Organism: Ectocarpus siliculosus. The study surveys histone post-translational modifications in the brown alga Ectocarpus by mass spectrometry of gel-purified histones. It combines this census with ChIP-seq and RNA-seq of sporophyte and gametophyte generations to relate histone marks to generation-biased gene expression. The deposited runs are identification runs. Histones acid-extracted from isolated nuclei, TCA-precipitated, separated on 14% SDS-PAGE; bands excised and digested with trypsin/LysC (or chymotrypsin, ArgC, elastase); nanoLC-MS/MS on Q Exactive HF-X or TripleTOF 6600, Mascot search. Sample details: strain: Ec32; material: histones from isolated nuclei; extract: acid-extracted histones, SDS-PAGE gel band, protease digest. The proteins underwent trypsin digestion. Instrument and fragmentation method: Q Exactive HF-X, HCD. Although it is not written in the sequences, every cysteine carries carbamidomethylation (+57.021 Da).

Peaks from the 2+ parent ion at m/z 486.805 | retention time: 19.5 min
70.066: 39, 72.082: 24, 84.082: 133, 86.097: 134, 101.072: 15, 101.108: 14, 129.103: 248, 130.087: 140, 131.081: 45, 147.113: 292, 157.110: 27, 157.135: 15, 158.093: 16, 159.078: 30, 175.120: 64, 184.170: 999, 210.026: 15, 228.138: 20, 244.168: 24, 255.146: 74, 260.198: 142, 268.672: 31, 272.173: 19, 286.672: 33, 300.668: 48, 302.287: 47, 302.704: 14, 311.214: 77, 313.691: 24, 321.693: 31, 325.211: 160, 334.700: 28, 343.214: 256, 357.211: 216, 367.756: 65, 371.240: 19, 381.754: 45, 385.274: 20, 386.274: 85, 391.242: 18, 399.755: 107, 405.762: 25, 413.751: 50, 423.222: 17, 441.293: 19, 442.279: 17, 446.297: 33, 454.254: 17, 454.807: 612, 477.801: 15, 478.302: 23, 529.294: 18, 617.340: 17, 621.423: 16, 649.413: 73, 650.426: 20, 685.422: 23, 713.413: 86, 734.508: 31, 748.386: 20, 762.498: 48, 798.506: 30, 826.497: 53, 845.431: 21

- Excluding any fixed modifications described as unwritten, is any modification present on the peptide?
  Yes, this peptide carries oxidation on M4.

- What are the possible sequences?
  RKPM(ox)ALIK
Confidence in the match: 95%

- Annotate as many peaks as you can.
  70.066 imm P
84.082 imm K-NH3
86.097 imm L/I
101.108 imm K
129.103 y1-H2O
130.087 y1-NH3
147.113 y1
260.198 y2
300.668 b5++
357.211 b6++
413.751 b7++
454.807 prec-CH4SO++
477.801 prec-H2O++
529.294 b4
649.413 b6-CH4SO
685.422 a6
713.413 b6
762.498 b7-CH4SO
798.506 a7
826.497 b7

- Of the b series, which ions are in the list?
  b4, b5, b6 and b7.